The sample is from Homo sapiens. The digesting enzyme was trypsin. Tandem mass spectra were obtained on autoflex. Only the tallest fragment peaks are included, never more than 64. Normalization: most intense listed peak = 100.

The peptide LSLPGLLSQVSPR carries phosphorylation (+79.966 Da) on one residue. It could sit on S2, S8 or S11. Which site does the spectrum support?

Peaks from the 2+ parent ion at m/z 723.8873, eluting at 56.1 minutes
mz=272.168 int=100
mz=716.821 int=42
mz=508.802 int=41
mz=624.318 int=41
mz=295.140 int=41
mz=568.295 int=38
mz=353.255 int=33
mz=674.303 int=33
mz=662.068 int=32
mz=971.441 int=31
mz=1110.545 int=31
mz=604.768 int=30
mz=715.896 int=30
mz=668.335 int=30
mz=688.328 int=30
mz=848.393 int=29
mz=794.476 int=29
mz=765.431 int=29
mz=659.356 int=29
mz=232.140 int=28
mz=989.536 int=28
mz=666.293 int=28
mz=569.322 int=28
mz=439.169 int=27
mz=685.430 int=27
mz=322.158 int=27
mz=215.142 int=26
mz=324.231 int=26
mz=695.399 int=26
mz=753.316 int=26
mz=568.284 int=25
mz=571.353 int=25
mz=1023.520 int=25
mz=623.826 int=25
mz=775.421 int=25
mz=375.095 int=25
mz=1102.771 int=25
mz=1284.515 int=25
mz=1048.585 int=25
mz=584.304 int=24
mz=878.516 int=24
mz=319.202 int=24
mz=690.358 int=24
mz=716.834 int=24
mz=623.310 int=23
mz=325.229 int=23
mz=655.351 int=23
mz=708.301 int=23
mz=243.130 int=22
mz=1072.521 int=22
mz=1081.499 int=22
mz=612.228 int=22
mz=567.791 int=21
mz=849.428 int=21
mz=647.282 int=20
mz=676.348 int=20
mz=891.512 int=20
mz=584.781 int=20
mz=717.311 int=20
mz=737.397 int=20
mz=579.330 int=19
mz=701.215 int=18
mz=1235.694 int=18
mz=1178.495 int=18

The signal assigned to y3 at 439.169 and y5 at 666.293 is compatible with S11 and not with S8. y3 at 439.169, y5 at 666.293 and y6 at 753.316 will fit S11 but will not fit S2. With the modification at S11, the peptide reads LSLPGLLSQVS[+79.9663]PR.

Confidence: 0.98
Explained peaks:
m/z 272.168: y2
m/z 439.169: y3
m/z 666.293: y5
m/z 753.316: y6
m/z 623.826: y11^2
m/z 655.351: y6-H3PO4
m/z 848.393: y7-H2O
m/z 1235.694: y12-H3PO4
m/z 891.512: b9-H2O